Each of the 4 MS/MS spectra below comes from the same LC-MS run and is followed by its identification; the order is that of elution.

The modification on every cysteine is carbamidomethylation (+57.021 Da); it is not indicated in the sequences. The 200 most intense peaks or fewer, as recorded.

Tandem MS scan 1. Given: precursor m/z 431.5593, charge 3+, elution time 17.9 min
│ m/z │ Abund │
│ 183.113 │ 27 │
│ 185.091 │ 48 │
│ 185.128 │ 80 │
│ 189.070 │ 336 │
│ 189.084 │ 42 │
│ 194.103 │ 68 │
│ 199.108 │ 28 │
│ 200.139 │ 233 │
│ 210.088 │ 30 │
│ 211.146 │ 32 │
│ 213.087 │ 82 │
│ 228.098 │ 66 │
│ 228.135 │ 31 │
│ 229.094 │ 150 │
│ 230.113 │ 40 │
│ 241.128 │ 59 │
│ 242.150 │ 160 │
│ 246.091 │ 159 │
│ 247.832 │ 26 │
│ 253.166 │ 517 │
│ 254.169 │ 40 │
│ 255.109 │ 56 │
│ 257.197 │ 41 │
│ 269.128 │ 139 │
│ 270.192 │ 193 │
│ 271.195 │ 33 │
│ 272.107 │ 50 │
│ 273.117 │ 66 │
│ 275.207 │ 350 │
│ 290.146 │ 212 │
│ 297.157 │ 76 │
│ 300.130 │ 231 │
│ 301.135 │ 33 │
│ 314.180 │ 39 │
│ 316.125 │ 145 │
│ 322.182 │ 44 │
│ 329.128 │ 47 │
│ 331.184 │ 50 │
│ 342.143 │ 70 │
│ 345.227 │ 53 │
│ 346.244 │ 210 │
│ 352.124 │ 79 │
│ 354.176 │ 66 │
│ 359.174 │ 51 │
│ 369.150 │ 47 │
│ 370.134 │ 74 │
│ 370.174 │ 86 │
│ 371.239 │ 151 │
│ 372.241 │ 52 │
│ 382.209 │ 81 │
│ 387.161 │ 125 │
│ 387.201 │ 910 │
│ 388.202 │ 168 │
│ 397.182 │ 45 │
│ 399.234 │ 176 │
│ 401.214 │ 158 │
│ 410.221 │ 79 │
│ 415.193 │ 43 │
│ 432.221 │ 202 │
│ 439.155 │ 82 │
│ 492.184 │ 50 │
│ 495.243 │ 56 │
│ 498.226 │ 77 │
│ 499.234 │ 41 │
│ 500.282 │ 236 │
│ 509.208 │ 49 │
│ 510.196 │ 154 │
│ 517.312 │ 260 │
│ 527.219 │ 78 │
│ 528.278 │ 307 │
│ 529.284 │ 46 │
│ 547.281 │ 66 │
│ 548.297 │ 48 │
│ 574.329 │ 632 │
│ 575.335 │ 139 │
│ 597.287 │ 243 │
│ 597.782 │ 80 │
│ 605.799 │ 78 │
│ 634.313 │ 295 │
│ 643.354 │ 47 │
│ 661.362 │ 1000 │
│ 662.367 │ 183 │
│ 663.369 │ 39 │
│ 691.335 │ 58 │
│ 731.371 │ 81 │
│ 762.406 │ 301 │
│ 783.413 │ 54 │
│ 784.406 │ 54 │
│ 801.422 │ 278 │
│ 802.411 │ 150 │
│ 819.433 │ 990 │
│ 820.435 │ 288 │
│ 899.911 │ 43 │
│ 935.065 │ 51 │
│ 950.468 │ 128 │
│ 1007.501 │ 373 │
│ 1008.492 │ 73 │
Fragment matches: y2+ +KK 275.207, y3+ +A 346.244, y5+ +GN 517.312, y6+ +G 574.329, y7+ +S 661.362, y7++ 331.184, y8+ +T 762.406, y9+ +G 819.433, y9++ 410.221, y10+ +M 950.468, y11+ +G 1007.501, y2-H2O+ 257.197, y5-NH3+ 500.282, y7-H2O+ 643.354, y7-H2O++ 322.182, y9-H2O+ 801.422, y9-NH3+ 802.411, y9-H2O++ 401.214, y11-H2O++ 495.243, internal-AL 185.128, internal-GM 189.070, internal-AK 200.139, internal-GGN 229.094, internal-ALG 242.150, internal-GMG 246.091, internal-GGNA 300.130, internal-NAK 314.180, internal-SGGN 316.125, internal-LGMG 359.174, internal-GGNA isotope 301.135, y6+ isotope 575.335, y7+ isotope 662.367, y7+ 2nd isotope 663.369, y9+ isotope 820.435
Best hit: TALGMGTSGGNAKK (0.99)
Chemical formula: C52H93N17O19S
Theoretical neutral mass: 1291.6554 Da
Matched intensity: 54%
Bond coverage: 9 of 13

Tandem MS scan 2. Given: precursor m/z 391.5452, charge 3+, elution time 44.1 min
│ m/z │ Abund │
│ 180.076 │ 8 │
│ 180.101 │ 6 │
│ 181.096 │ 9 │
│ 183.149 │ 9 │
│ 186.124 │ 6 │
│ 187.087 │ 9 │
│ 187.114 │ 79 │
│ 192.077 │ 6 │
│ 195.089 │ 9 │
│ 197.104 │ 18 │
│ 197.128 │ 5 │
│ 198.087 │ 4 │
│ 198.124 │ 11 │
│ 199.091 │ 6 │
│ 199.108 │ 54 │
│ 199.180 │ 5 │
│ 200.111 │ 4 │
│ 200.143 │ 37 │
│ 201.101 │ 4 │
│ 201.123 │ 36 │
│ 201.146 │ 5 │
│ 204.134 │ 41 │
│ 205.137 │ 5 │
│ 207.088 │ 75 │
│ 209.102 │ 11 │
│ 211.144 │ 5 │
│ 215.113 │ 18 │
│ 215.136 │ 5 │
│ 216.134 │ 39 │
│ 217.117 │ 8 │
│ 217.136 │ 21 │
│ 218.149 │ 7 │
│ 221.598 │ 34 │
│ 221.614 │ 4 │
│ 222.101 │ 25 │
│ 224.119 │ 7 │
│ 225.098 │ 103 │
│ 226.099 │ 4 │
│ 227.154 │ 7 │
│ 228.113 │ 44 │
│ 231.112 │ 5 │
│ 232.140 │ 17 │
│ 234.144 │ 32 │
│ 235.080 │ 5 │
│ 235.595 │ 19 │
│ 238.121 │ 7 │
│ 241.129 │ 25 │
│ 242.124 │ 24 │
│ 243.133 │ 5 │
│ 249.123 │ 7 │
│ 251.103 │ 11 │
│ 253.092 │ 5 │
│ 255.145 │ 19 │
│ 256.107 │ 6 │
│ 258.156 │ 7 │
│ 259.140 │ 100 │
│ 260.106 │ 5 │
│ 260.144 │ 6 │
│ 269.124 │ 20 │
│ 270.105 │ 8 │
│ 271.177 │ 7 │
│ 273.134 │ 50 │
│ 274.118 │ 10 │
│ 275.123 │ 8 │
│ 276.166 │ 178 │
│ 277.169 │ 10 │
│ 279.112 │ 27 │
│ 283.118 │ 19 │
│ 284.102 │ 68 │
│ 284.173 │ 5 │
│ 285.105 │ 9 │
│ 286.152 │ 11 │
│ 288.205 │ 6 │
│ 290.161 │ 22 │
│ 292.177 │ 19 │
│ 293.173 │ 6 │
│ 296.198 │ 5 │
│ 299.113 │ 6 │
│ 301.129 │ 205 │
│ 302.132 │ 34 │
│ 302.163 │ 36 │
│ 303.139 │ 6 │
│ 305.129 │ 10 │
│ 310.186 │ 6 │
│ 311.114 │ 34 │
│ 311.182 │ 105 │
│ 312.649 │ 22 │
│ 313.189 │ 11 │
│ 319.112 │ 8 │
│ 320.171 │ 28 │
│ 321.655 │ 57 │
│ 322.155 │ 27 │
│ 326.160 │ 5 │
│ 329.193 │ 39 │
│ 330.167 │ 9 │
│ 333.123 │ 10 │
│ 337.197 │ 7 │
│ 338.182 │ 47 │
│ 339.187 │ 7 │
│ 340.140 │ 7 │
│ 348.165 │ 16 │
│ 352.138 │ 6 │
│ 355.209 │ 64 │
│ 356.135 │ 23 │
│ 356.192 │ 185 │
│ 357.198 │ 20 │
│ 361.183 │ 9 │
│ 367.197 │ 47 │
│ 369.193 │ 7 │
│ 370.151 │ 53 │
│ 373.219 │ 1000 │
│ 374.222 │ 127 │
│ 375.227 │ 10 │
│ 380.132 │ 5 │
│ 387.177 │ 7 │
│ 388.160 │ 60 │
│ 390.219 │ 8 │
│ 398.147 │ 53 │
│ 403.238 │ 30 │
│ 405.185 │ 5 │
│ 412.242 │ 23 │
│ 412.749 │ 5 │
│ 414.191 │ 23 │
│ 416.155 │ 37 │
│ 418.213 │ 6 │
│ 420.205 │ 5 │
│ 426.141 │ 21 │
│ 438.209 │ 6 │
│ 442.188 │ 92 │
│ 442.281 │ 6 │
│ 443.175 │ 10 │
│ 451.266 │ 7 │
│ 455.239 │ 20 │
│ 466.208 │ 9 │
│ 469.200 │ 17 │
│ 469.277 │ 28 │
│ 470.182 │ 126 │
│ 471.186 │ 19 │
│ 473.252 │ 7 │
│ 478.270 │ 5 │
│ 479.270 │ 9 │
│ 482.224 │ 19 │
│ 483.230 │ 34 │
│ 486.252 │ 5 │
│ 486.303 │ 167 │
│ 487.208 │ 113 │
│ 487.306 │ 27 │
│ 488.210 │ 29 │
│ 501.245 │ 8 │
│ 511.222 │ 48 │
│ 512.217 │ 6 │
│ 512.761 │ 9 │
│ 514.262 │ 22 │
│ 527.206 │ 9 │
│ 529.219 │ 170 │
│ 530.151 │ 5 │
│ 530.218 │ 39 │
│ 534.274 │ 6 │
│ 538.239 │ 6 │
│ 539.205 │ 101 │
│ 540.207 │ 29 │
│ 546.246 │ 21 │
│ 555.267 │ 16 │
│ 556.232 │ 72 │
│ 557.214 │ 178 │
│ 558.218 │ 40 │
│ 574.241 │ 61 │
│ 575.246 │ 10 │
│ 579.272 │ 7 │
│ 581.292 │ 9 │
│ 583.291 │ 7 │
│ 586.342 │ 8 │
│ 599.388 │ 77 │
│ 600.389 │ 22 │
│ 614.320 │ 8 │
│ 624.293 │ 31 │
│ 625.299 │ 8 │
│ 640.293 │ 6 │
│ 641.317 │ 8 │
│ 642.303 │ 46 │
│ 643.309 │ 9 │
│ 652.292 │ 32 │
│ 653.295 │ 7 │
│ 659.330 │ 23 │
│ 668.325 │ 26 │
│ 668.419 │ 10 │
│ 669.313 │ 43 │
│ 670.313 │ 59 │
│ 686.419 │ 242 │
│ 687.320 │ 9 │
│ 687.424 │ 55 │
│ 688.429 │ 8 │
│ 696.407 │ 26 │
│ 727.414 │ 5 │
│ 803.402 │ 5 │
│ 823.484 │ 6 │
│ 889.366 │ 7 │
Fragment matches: y2+ +TR 276.166, y3+ +P 373.219, y3++ 187.114, y4+ +L 486.303, y5+ +L 599.388, y6+ +S 686.419, y7+ +H 823.484, y7++ 412.242, b3+ +WYH 487.208, b4+ +S 574.241, b5+ +L 687.320, y2-H2O+ 258.156, y2-NH3+ 259.140, y3-H2O+ 355.209, y3-NH3+ 356.192, y4-NH3+ 469.277, y7-H2O++ 403.238, b3-H2O+ 469.200, b4-H2O+ 556.232, b5-H2O+ 669.313, a4+ 546.246, a5+ 659.330, internal-PT-H2O 181.096, internal-LP-CO 183.149, internal-HS-CO 197.104, internal-PT 199.108, internal-SL 201.123, internal-HS-H2O 207.088, internal-LP 211.144, internal-HS 225.098, internal-YH-CO 273.134, internal-YH 301.129, internal-HSL-H2O 320.171, internal-HSL 338.182, internal-YHS-H2O 370.151, internal-YHS 388.160, internal-HSLL 451.266, internal-YHSL 501.245, internal-PT isotope 200.111, internal-HS isotope 226.099, y2-NH3+ isotope 260.144, y2+ isotope 277.169, internal-YH isotope 302.132, internal-YH 2nd isotope 303.139, internal-HSL isotope 339.187, y3-NH3+ isotope 357.198, y3+ isotope 374.222, y3+ 2nd isotope 375.227, y4+ isotope 487.306, b3+ isotope 488.210, b4+ isotope 575.246, y5+ isotope 600.389, y6+ isotope 687.424, y6+ 2nd isotope 688.429
Best hit: WYHSLLPTR (0.99)
Chemical formula: C56H81N15O13
Theoretical neutral mass: 1171.6138 Da
Matched intensity: 56%
Bond coverage: 6 of 8

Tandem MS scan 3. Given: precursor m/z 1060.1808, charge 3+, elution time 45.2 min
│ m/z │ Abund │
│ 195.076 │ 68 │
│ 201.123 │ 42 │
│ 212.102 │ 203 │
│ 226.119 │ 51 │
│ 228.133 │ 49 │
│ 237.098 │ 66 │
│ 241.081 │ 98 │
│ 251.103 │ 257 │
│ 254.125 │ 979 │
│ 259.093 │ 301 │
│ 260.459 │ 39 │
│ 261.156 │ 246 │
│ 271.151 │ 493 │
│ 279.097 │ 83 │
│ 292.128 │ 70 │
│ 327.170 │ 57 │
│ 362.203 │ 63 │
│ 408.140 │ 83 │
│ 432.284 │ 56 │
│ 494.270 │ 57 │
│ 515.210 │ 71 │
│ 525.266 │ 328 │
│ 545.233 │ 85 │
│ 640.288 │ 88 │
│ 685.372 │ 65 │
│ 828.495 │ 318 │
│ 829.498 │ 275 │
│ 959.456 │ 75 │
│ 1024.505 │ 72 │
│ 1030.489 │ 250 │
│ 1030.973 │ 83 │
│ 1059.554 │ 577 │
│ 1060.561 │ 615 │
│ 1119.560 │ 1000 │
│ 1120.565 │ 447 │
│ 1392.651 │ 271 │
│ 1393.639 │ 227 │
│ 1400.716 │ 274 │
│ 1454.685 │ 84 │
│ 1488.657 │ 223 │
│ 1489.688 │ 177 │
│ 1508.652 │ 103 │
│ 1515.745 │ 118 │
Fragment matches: y2+ +NK 261.156, y3+ +T 362.203, y4+ +Y 525.266, y5+ +D 640.288, y8+ +YQV 1030.489, y11+ +RTI 1400.716, y12+ +D 1515.745, y25++ 1454.685, b2+ +NR 271.151, b6+ 685.372, b10+ 1119.560, b13+ +TGD 1392.651, b2-NH3+ 254.125, b17-NH3++ 959.456, internal-QV 228.133, internal-DY-CO 251.103, internal-DY 279.097, internal-YQ 292.128, b10+ isotope 1120.565
Best hit: NRPVFAYGVDTGDRDDRTIYQVDYTNK (0.90)
Chemical formula: C138H208N40O47
Theoretical neutral mass: 3177.5116 Da
Matched intensity: 57%
Bond coverage: 11 of 26

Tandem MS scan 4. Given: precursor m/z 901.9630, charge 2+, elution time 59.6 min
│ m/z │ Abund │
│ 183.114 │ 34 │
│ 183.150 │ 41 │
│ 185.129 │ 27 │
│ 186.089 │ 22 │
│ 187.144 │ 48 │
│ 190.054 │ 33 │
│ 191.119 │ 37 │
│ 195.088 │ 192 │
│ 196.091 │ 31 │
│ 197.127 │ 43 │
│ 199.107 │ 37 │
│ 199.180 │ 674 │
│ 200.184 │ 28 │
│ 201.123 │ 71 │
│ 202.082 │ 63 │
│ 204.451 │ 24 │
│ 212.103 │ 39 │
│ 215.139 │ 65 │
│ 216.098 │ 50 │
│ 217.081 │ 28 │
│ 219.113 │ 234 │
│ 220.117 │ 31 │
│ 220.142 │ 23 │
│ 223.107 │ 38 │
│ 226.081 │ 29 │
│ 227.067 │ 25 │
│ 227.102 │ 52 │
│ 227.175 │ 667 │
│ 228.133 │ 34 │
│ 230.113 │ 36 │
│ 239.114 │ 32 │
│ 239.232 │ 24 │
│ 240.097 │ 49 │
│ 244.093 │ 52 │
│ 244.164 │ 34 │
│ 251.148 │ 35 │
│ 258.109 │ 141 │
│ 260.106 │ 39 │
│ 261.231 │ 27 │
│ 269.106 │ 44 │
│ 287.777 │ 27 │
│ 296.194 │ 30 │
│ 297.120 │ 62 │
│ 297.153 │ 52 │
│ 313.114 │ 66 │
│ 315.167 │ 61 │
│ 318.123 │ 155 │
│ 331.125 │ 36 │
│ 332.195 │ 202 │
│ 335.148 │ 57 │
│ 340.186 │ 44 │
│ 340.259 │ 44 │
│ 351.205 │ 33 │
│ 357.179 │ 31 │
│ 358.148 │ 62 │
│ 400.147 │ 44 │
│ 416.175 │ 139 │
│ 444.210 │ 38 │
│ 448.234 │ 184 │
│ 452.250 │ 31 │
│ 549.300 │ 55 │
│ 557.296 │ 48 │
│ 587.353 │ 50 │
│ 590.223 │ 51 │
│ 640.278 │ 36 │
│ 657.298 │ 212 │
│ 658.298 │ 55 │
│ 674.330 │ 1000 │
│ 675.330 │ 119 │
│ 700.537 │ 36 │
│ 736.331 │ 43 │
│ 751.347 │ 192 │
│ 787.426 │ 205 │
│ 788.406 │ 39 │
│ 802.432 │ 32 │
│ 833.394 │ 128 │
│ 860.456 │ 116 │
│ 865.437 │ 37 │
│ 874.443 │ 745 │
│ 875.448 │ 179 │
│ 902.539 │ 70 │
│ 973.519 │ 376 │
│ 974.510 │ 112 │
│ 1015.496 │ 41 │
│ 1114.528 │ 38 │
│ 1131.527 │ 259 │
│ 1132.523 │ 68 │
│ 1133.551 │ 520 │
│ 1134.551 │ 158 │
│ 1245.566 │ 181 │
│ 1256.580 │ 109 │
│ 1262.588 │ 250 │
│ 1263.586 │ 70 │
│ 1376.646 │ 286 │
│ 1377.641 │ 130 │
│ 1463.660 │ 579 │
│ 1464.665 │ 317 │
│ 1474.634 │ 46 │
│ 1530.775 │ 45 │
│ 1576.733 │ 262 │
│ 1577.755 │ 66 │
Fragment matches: y2+ +CR 335.148, y3+ +L 448.234, y5+ +PE 674.330, y6+ +L 787.426, y7+ +S 874.443, y8+ +V 973.519, y9+ +C 1133.551, y10+ +E 1262.588, y11+ +N 1376.646, y12+ +S 1463.660, y13+ +I 1576.733, b2+ +II 227.175, b3+ +I 340.259, y2-NH3+ 318.123, y5-NH3+ 657.298, y10-NH3+ 1245.566, a2+ 199.180, internal-IS-H2O 183.114, internal-PE-CO 199.107, internal-IS 201.123, internal-SN 202.082, internal-NE-CO 216.098, internal-NE-H2O 226.081, internal-PE 227.102, internal-NE 244.093, internal-CV 260.106, internal-ISN-H2O 297.153, internal-SNE-H2O 313.114, internal-ISN 315.167, internal-SNE 331.125, internal-LPE 340.186, internal-ISNE 444.210, a2+ isotope 200.184, y5-NH3+ isotope 658.298, y5+ isotope 675.330, y7+ isotope 875.448, y9+ isotope 1134.551, y10+ isotope 1263.586, y11+ isotope 1377.641, y12+ isotope 1464.665
Best hit: IIISNECVSLPELCR (0.99)
Chemical formula: C76H131N21O25S2
Theoretical neutral mass: 1801.9066 Da
Matched intensity: 68%
Bond coverage: 11 of 14

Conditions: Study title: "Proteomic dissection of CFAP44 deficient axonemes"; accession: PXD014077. Organism of origin: Leishmania mexicana MHOM/GT/2001/U1103. The study asks how loss of the axonemal protein CFAP44 changes the protein composition of the Leishmania mexicana flagellar axoneme. Flagellar skeletons were purified from CFAP44 knockout promastigotes and the parental Cas9 T7 line and compared by label-free quantitative proteomics. The proteins were cleaved with trypsin. Spectra were acquired by HCD fragmentation; the instrument was Q Exactive.